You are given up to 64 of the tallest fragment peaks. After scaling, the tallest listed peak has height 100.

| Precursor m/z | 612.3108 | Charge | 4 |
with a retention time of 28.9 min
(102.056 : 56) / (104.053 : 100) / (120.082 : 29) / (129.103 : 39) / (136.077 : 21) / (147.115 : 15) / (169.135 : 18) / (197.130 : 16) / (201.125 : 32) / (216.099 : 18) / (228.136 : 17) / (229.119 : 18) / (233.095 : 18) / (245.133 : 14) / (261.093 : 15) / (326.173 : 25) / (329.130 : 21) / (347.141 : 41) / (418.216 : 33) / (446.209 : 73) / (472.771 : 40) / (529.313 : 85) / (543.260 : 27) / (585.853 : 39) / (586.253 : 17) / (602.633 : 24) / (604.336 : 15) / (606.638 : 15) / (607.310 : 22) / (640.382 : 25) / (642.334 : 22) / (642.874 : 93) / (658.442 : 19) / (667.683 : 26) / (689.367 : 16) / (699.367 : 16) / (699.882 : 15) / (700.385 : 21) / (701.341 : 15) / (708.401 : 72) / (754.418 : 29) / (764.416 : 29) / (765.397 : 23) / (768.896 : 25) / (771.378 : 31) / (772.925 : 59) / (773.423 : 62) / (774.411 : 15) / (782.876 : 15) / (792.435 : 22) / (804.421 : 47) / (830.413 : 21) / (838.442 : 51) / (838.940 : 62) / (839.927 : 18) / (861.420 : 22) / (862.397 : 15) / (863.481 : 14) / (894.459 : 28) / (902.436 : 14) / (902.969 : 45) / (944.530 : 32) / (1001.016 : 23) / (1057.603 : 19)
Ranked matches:
1. MTNVPVEMEMNLLGNDRQKVK - strong
Modified residues: none | Precursor mass error: -1.5 ppm | Matched intensity: 74% | Cleavages seen: 14 of 20 | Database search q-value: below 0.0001 | Protein: Uncharacterized protein (DEACI_2526, A0A8S0XC10) | Residues: 95-115 | Protein's organism: Acididesulfobacillus acetoxydans | Measured neutral mass: 2445.214 Da | Order taken from the database: M1-T2, G14-D16, R17-V20
Matched peaks:
| m/z | ion |
|---|---|
| 102.056 | Imm-E |
| 104.053 | Imm-M |
| 129.103 | y1-H2O |
| 147.115 | y1 |
| 169.135 | int(VP-CO) |
| 197.130 | int(VP) |
| 201.125 | int(VE-CO) |
| 216.099 | int(TN) |
| 228.136 | int(NL) |
| 229.119 | int(VE) |
| 233.095 | b2 |
| 261.093 | int(EM) |
| 326.173 | int(PVE) |
| 329.130 | b3-H2O |
| 347.141 | b3 |
| 418.216 | a4 |
| 446.209 | b4 |
| 472.771 | y8(2+) |
| 529.313 | y9(2+) |
| 543.260 | b5 |
| 585.853 | y10(2+) |
| 642.334 | b6 |
| 642.874 | y11(2+) |
| 658.442 | y5 |
| 667.683 | y17(3+) |
| 699.882 | y12-NH3(2+) |
| 700.385 | y12-NH3(2+) M+1 |
| 708.401 | y12(2+) |
| 764.416 | y13-NH3(2+) |
| 771.378 | b7 |
| 772.925 | y13(2+) |
| 773.423 | y13(2+) M+1 |
| 838.442 | y14(2+) |
| 838.940 | y14(2+) M+1 |
| 894.459 | y15-NH3(2+) |
| 902.969 | y15(2+) |
| 944.530 | y8 |
| 1001.016 | y17(2+) |
| 1057.603 | y9 |

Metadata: organism=Acididesulfobacillus acetoxydans. Experimental condition: strain: DSM 29876; material: cells; medium: anoxic basal medium with glycerol and yeast extract; time: mid-exponential phase; treatment: sulfate as electron acceptor (20 mM sulfate). The peptides result from digestion with trypsin. Instrument and fragmentation method: Orbitrap Exploris 480, HCD.